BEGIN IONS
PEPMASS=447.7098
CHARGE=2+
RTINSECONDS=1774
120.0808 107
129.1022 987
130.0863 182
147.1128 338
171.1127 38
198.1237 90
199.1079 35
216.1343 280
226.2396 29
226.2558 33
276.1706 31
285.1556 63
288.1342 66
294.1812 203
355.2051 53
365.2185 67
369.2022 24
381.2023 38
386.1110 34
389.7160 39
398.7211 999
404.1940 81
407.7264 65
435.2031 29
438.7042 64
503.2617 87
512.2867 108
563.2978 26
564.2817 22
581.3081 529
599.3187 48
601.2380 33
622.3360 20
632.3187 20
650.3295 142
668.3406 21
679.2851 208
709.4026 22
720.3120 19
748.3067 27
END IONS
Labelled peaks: [(147.1128, "y1 +K"), (294.1812, "y2 +F"), (365.2185, "y3 +A"), (512.2867, "y4 +F"), (679.2851, "y5 +S(+79.97)"), (404.1940, "y6²⁺ +K"), (216.1343, "b2 +SK"), (601.2380, "b5 +S(+79.97)FA"), (748.3067, "b6 +F"), (129.1022, "y1-H2O"), (130.0863, "y1-NH3"), (276.1706, "y2-H2O"), (581.3081, "y5-H3PO4"), (709.4026, "y6-H3PO4"), (355.2051, "y6-H3PO4²⁺"), (198.1237, "b2-H2O"), (199.1079, "b2-NH3"), (285.1556, "b3-H3PO4"), (503.2617, "b5-H3PO4"), (650.3295, "b6-H3PO4"), (720.3120, "a6"), (398.7211, "precursor-H3PO4²⁺"), (438.7042, "precursor-H2O²⁺"), (386.1110, "internal S(+79.97)FA"), (120.0808, "imm. F")]
First choice: SKS(+79.97)FAFK (almost certain, 99%)
Precursor error: +0.3 ppm
Share of listed intensity explained: 90%
Cleavages seen: 6 of 6
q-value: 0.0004
Observed mass: 893.405 Da
Stretches of unproven order: none

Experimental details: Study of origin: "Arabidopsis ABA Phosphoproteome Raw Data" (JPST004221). Sample from Arabidopsis thaliana. Experimental condition: strain: Col-0; genotype: wild type; material: shoot; treatment: abscisic acid (ABA); dose: 50 µM; time: 90 min; extract: phosphopeptide enrichment (HAMMOC). Enzyme: trypsin. Mass spectrometer: Q Exactive. Fragmentation method: HCD.